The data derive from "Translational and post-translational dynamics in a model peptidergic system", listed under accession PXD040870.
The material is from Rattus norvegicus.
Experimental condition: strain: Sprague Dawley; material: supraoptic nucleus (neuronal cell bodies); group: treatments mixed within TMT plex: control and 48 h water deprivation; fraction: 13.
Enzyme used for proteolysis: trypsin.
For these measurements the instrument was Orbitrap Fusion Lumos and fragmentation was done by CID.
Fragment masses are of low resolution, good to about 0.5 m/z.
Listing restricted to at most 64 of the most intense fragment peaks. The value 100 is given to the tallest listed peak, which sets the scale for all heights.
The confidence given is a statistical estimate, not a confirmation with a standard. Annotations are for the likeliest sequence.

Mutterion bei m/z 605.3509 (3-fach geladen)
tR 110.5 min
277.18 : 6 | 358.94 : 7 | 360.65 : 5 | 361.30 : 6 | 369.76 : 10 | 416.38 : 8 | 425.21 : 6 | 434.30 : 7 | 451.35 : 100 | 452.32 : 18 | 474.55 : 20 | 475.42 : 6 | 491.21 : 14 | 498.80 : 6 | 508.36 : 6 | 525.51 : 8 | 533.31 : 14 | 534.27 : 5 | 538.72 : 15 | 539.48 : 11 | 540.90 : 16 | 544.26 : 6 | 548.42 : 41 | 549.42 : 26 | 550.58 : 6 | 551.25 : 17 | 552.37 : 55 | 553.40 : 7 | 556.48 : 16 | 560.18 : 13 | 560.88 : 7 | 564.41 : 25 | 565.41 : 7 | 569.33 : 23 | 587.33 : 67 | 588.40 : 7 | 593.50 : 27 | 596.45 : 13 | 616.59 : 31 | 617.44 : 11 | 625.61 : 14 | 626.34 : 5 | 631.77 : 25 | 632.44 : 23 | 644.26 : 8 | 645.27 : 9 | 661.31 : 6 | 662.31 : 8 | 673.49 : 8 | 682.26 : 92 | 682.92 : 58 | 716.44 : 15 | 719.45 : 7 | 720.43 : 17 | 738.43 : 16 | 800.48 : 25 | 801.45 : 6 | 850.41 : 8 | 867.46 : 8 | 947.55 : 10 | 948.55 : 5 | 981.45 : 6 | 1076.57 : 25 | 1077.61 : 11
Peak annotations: y1 +K(+304.21) (451.35) | y2 +T (552.37) | y3 +W (738.43) | y3++ (369.76) | y4 +E (867.46) | y6++ +LF (564.41) | b2 +(+304.21)-VE (533.31) | b5 +PGL (800.48) | b6 +F (947.55) | b6++ (474.55) | b7 +E (1076.57) | b7++ (538.72) | b8++ +W (631.77) | b9++ +T (682.26) | y3-H2O (720.43) | y5-H2O++ (498.80) | b9-H2O++ (673.49) | y1 iso1 (452.32) | y2 iso1 (553.40) | b5 iso1 (801.45) | b6 iso1 (948.55) | b7 iso1 (1077.61)
Putative IDs:
#1 (+304.21)-VEPGLFEWTK(+304.21) [0.99]
Calculated monoisotopic mass: 1813.0271 Da
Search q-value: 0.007
Neutral mass: 1813.031 Da
Order taken from the database: V1-E2, P3-G4